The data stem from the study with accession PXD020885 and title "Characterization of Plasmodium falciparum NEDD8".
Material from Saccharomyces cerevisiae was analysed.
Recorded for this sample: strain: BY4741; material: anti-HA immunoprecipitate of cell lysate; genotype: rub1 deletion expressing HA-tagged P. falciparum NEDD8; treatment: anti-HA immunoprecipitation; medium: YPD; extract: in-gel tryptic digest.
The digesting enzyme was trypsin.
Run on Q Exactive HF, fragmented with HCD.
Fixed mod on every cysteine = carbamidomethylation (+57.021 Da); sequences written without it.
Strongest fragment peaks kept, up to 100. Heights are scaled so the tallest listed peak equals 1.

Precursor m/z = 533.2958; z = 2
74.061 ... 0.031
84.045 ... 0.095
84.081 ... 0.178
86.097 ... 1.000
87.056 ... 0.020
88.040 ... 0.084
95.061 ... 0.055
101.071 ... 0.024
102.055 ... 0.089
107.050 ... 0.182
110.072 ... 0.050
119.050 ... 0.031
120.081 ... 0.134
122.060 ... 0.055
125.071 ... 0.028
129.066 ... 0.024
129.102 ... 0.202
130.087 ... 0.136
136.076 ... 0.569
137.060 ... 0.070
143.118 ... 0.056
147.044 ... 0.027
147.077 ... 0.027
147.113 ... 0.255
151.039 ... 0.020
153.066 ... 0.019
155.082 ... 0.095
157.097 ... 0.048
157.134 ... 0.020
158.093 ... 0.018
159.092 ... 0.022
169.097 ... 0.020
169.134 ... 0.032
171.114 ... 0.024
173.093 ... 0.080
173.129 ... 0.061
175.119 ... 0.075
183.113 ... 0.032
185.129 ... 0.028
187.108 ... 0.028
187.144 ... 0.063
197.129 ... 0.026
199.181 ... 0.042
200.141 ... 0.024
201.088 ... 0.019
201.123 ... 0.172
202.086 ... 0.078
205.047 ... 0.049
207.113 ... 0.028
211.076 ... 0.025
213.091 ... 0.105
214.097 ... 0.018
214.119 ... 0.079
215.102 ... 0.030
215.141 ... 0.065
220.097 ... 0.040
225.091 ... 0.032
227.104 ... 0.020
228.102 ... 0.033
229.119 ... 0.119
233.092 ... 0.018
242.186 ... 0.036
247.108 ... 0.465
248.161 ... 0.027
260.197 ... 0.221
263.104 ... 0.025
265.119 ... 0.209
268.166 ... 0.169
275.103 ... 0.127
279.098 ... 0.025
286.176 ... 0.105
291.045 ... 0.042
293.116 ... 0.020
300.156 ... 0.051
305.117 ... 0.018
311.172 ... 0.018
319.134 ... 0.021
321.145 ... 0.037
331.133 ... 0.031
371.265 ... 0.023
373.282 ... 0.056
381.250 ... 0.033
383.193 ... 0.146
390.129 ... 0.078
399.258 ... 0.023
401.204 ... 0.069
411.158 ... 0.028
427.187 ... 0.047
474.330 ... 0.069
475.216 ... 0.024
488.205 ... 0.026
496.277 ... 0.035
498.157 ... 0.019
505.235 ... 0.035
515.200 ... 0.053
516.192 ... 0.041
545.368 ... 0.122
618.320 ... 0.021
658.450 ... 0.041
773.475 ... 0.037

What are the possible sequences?
EYDLATILK
Confidence: 99%
Alternatives: -

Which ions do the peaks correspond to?
86.097 imm L/I | 136.076 imm Y | 147.113 y1 | 260.197 y2 | 265.119 a2 | 129.102 y1-18 | 84.081 imm K-17 | 268.166 int LAT-18 | 130.087 y1-17 | 275.103 b2-18 | 545.368 y5 | 286.176 int LAT | 84.045 imm E-18 | 102.055 a1 | 88.040 imm D | 390.129 b3-18 | 401.204 int DLAT | 474.330 y4 | 373.282 y3 | 300.156 int DLA | 658.450 y6 | 773.475 y7 | 242.186 y2-18 | 74.061 imm T | 399.258 int LATI | 293.116 b2

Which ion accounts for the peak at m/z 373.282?
m/z 373.282 is identified as y3, representing the last 3 residues (ILK), charge 1+.